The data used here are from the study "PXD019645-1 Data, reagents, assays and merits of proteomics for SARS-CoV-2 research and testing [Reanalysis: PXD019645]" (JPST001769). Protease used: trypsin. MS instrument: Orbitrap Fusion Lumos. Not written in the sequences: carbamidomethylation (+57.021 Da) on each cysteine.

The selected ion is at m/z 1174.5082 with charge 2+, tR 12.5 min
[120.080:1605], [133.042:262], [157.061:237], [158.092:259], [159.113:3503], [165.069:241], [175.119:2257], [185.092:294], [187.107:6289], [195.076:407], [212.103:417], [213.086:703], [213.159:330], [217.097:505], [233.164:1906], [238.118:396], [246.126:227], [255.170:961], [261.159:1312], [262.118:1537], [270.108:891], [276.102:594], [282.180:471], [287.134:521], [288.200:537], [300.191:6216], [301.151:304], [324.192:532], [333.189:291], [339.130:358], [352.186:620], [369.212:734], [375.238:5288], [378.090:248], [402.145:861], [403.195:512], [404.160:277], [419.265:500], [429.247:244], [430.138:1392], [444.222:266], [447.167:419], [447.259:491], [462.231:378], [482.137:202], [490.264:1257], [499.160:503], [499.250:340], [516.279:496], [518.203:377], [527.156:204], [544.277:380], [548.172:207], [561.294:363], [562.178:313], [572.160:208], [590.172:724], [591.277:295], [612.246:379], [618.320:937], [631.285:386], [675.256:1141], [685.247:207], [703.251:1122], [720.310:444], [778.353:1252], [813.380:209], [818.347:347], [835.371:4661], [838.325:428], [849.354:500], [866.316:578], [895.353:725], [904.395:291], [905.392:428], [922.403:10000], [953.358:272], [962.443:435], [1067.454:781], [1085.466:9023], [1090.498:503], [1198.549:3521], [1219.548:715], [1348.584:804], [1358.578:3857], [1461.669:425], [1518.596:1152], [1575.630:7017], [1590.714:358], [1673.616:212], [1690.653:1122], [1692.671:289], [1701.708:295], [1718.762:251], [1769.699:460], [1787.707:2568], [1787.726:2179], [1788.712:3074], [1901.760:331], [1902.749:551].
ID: SVLFNPDGCCLYSGCQDSLR [firm]
Calculated monoisotopic mass: 2347.0031 Da
Precursor error: -0.5 ppm
Explained intensity: 77%
Bond coverage: 17 of 19
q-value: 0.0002
Precursor neutral mass: 2347.002 Da
Order not shown by the fragments: S1-V2, G8-C9
Interpreted peaks:
y(8)+ 922.403
y(9)+ 1085.466
y(13)+ 1575.630
b(2)+ 187.107
b(3)+ 300.191
y(3)+ 375.238
y(7)+ 835.371
y(11)+ 1358.578
y(10)+ 1198.549
a(2)+ 159.113
y(15)+ iso1 1788.712
y(15)+ 1787.707
y(1)+ 175.119
int(LF-CO) 233.164
Imm-F 120.080
int(FN) 262.118
int(PDGC) 430.138
int(LF) 261.159
y(4)+ 490.264
y(6)+ 778.353
int(PDGCCL) 703.251
y(14)+ 1690.653
y(5)+ 618.320
int(PDG) 270.108
y(9)-H2O+ 1067.454
int(PDGCC) 590.172
int(PD) 213.086
y(16)+ iso1 1902.749
y(2)+ 288.200
a(4)+ 419.265
b(4)+ 447.259
b(3)-H2O+ 282.180
y(15)-H2O+ 1769.699
int(NP) 212.103
b(5)-NH3+ 544.277
y(7)-NH3+ 818.347
y(16)+ 1901.760
int(VL) 213.159
int(PD-CO) 185.092
y(8)-H2O+ 904.395
Imm-C(cam) 133.042
y(1)-NH3+ 158.092
int(GCC) 378.090
b(4)-H2O+ 429.247
b(8)-NH3+ 813.380